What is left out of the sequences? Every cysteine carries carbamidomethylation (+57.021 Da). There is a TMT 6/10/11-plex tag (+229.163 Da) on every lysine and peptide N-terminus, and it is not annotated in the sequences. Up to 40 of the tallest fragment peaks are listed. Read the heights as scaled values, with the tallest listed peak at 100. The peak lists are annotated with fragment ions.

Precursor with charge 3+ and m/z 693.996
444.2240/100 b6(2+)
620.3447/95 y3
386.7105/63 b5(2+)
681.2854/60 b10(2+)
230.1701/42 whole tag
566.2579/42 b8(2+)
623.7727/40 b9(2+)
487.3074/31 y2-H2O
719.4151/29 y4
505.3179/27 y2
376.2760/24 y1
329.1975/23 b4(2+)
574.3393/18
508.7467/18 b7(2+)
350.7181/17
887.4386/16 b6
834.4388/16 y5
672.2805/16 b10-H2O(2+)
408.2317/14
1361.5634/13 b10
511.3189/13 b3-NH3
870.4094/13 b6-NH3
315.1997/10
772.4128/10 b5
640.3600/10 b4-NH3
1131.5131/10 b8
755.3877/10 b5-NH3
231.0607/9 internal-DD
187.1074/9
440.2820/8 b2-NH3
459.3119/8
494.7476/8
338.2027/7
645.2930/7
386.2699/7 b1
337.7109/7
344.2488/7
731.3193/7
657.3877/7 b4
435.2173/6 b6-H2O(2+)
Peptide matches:
- RAAEDDEDDDVDT(fo)K (0.90)
Molecular formula: C78[13C]8H136N20[15N]2O37 | Calculated mass: 2078.9646 Da | Matched intensity: 87% | Cleavages seen: 11 of 13 | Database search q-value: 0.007 | Protein match: Prothymosin alpha (PTMA, P06454) | Residues: 90-103 | Organism: Homo sapiens | Precursor neutral mass: 2078.966 Da | Order not shown by the fragments: A2-E4

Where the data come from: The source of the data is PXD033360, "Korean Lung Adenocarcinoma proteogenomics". Sample organism: Homo sapiens. Sample details: material: lung tissue; clinical group: never-smoker lung adenocarcinoma without EGFR or ALK alteration; extract: tryptic peptides, high-pH reversed-phase fraction, global proteome; fraction: 21. The proteins were cleaved with trypsin. Fragmentation: HCD; instrument: Q Exactive.